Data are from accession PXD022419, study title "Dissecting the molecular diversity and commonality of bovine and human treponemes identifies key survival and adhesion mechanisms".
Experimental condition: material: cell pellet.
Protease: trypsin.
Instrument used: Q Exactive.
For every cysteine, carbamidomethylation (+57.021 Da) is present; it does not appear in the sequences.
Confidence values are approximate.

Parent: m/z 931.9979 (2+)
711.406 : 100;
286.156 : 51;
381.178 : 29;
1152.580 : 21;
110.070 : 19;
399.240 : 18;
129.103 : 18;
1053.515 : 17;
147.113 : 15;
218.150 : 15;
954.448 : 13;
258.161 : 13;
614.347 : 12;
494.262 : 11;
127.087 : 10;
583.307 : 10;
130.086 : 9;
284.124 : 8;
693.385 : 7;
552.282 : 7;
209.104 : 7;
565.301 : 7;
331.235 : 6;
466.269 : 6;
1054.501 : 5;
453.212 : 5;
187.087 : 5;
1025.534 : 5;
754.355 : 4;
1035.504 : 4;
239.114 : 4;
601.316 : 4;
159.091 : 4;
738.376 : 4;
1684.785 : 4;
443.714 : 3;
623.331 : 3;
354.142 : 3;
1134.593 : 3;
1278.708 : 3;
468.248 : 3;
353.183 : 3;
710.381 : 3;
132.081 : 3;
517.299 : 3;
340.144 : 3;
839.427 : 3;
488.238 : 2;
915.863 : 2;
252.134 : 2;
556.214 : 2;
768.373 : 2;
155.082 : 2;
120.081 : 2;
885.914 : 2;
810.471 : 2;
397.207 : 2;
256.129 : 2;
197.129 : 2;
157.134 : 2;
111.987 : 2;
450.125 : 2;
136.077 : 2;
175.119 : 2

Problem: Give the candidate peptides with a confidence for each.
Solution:
#1 VWIMAHTDVVPPGELAK (confident)

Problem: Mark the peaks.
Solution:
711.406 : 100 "y7";
286.156 : 51 "b2";
381.178 : 29 "int. PPGE";
1152.580 : 21 "b10";
110.070 : 19 "imm(H)";
399.240 : 18 "b3";
129.103 : 18 "y1-H2O";
1053.515 : 17 "b9";
147.113 : 15 "y1";
218.150 : 15 "y2";
954.448 : 13 "b8";
258.161 : 13 "a2";
614.347 : 12 "y6";
494.262 : 11 "int. PPGEL";
127.087 : 10 "int. PG-CO";
583.307 : 10 "b5-H2O";
130.086 : 9 "y1-NH3";
284.124 : 8 "int. PGE";
693.385 : 7 "y7-H2O";
552.282 : 7 "unassigned";
209.104 : 7 "int. AH";
565.301 : 7 "int. PPGELA";
331.235 : 6 "y3";
466.269 : 6 "unassigned";
1054.501 : 5 "unassigned";
453.212 : 5 "int. HTDV";
187.087 : 5 "unassigned";
1025.534 : 5 "unassigned";
754.355 : 4 "unassigned";
1035.504 : 4 "b9-H2O";
239.114 : 4 "int. HT";
601.316 : 4 "b5";
159.091 : 4 "imm(W)";
738.376 : 4 "b6";
1684.785 : 4 "unassigned";
443.714 : 3 "unassigned";
623.331 : 3 "y12-NH3(2+)";
354.142 : 3 "int. HTD";
1134.593 : 3 "unassigned";
1278.708 : 3 "unassigned";
468.248 : 3 "int. PGELA";
353.183 : 3 "unassigned";
710.381 : 3 "a6";
132.081 : 3 "unassigned";
517.299 : 3 "y5";
340.144 : 3 "int. MAH";
839.427 : 3 "b7";
488.238 : 2 "unassigned";
915.863 : 2 "unassigned";
252.134 : 2 "int. PPG";
556.214 : 2 "unassigned";
768.373 : 2 "unassigned";
155.082 : 2 "int. PG";
120.081 : 2 "unassigned";
885.914 : 2 "unassigned";
810.471 : 2 "y8";
397.207 : 2 "int. PGEL";
256.129 : 2 "unassigned";
197.129 : 2 "int. VP";
157.134 : 2 "unassigned";
111.987 : 2 "unassigned";
450.125 : 2 "unassigned";
136.077 : 2 "unassigned";
175.119 : 2 "unassigned"

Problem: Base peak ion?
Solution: The peak at m/z 711.406 is assigned to y7, which represents the last 7 residues (PPGELAK), charge 1+.

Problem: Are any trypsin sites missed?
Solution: None.

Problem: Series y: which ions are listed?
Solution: y1, y2, y3, y5, y6, y7 and y8.